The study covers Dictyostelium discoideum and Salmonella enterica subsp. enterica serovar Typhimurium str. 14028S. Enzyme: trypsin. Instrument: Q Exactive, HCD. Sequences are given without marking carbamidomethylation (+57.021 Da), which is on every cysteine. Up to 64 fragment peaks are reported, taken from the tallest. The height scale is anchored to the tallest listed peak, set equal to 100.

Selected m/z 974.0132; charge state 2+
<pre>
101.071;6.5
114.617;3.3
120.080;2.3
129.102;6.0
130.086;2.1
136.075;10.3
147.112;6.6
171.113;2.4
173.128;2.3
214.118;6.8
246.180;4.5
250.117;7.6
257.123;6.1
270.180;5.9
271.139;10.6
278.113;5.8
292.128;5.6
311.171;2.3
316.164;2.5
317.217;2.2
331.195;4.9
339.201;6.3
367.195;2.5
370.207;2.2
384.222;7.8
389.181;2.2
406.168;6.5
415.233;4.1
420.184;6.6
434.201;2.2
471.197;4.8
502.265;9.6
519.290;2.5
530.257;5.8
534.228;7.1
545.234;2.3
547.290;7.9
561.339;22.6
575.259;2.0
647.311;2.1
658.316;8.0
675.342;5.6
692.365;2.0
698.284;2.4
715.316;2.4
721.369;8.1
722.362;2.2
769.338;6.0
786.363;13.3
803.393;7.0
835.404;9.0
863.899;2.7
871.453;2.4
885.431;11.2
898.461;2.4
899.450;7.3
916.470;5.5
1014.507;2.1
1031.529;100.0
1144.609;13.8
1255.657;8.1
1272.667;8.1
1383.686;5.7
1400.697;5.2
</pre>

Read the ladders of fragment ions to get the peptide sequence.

The precursor has m/z 974.0132 and charge 2+, which gives a neutral mass of 1946.012 Da.

y ions read from the C-terminal end; the starting point is water plus a proton (19.018):
y1 147.112: +128.094 = K
y2 246.180: +99.068 = V
y3 317.217: +71.037 = A
y5 561.339: +244.122 = a gap that could be F + P, or L/I + M
y6 721.369: +160.030 = C(+57.02)
y7 835.404: +114.035 = N
y9 1031.529: +196.125 = a gap that could be P + V
y10 1144.609: +113.080 = L/I
y11 1272.667: +128.058 = Q
MH+ minus the last y ion: 674.35 = an unassigned stretch

From a start of one proton (1.007), the b ions read from the N-terminal end:
b2 171.113: +170.106 = a gap that could be A + V, or G + L/I
b3 270.180: +99.067 = V
b4 384.222: +114.042 = N
b5 547.290: +163.068 = Y
b6 675.342: +128.052 = Q
b7 803.393: +128.051 = Q

So far the sequence reads <170.106>VNYQQL<196.125>NC<244.122>AVK, with masses in place of the unread parts. L is written for L/I.

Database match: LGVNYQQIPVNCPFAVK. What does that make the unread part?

The gap of 170.106 is LG, calculated 170.106.
The gap of 196.125 is PV, calculated 196.121.
The gap of 244.122 is PF, calculated 244.121.
Total: 1946.008 Da calculated, 1946.012 Da from the precursor.

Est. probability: 99%
Fragment ions: 101.071 imm(Q) | 120.080 imm(F) | 129.102 y1-H2O | 130.086 y1-NH3 | 136.075 imm(Y) | 147.112 y1 | 171.113 b2 | 214.118 int(VN) | 246.180 y2 | 250.117 int(NY-CO) | 257.123 int(QQ) | 270.180 b3 | 271.139 int(GVN) | 278.113 int(NY) | 292.128 int(YQ) | 311.171 int(PVN) | 316.164 int(PFA) | 317.217 y3 | 339.201 int(QIP) | 367.195 b4-NH3 | 370.207 int(QQI) | 384.222 b4 | 406.168 int(NYQ) | 415.233 int(PFAV) | 420.184 int(YQQ) | 434.201 int(GVNY) | 471.197 int(PVNC) | 519.290 a5 | 530.257 b5-NH3 | 534.228 int(NYQQ) | 547.290 b5 | 561.339 y5 | 658.316 b6-NH3 | 675.342 b6 | 692.365 y12-NH3^2 | 715.316 int(PVNCPF) | 721.369 y6 | 786.363 b7-NH3 | 803.393 b7 | 835.404 y7 | 898.461 b8-H2O | 899.450 b8-NH3 | 1014.507 y9-NH3 | 1031.529 y9 | 1144.609 y10 | 1255.657 y11-NH3 | 1272.667 y11 | 1383.686 y12-NH3